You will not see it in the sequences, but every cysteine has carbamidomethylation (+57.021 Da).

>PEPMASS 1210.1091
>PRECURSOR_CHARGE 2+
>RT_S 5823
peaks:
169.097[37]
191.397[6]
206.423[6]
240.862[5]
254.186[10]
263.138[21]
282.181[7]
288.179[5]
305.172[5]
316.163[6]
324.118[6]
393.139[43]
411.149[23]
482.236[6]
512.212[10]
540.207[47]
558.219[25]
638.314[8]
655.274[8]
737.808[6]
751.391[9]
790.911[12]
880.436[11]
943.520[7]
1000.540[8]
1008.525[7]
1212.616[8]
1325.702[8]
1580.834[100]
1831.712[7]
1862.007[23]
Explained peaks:
169.097: int PA
282.181: int PAI
316.163: int FPA
324.118: b3
393.139: b4-H2O
411.149: b4
540.207: b5-H2O
558.219: b5
638.314: y6
655.274: b6
751.391: y7
790.911: y15^2
880.436: y8
1008.525: y9
1212.616: y11
1325.702: y12
1580.834: y15
1862.007: y18
Best match: [-17.0265]-QDPSFPAIPSALGFKELGPYSSK (confidence 0.99)
Modified residues: cyclisation to pyroglutamate on the N-terminus
Precursor mass error: -2.9 ppm
Explained intensity: 79%
Bonds covered: 11 of 22
Taxon: Homo sapiens
Neutral mass: 2418.204 Da
Order taken from the database: Q1-P3, A7-I8, P9-A11, G13-F14, G18-K23

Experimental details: This sample is of Homo sapiens origin. Sample conditions: clinical group: rheumatoid arthritis; material: CD4+ T cells; method: LC-MS/MS Q Exactive. Dissociation method: HCD.